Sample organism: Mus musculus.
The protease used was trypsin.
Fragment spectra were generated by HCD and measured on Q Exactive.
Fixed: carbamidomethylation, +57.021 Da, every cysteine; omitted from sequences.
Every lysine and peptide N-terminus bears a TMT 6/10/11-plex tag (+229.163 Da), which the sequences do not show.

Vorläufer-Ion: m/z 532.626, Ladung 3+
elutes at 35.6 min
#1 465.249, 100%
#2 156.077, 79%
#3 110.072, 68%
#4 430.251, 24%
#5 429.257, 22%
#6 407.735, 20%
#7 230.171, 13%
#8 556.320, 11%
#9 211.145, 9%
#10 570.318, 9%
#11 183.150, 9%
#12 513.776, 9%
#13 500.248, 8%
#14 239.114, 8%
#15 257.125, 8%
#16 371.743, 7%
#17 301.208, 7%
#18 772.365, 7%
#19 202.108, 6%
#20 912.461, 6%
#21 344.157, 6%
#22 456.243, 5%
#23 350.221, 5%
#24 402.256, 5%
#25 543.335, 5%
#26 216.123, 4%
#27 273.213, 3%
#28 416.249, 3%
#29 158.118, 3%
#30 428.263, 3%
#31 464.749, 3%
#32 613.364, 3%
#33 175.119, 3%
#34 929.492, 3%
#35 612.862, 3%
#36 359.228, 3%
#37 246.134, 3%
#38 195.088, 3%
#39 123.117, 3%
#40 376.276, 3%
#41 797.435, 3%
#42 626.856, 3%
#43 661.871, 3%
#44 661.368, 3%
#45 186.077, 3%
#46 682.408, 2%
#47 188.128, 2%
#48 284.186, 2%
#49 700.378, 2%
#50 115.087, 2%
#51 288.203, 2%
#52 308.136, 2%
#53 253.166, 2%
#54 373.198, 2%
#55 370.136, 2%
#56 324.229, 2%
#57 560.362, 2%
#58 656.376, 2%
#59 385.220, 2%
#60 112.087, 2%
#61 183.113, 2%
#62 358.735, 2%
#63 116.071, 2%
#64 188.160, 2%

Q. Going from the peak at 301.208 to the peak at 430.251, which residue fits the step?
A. Peak-to-peak difference 129.043; matches glutamate (E), residue mass 129.043.

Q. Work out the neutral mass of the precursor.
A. M = (m/z − 1.00728) × 3 = 1594.856 Da.

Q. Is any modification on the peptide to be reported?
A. Modifications to report: none.

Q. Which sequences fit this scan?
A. AELRDDPIISTH - confident

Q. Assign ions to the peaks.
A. y1 = 156.077 | y2 = 257.125 | y3 = 344.157 | b1 = 301.208 | b2 = 430.251 | b3 = 543.335 | b4(2+) = 350.221 | b5(2+) = 407.735 | b6 = 929.492 | b6(2+) = 465.249 | b7(2+) = 513.776 | b9(2+) = 626.856 | y2-H2O = 239.114 | b4-NH3 = 682.408 | b5-NH3 = 797.435 | b6-NH3 = 912.461 | b6-H2O(2+) = 456.243 | b10-H2O(2+) = 661.368 | a1 = 273.213 | a2 = 402.256 | internal PI-CO = 183.150 | internal PI = 211.145 | internal PII = 324.229 | internal LRD = 385.220 | internal LRDD = 500.248 | imm H = 110.072 | imm R-NH3 = 112.087 | cleaved tag = 230.171 | b10-H2O(2+) iso1 = 661.871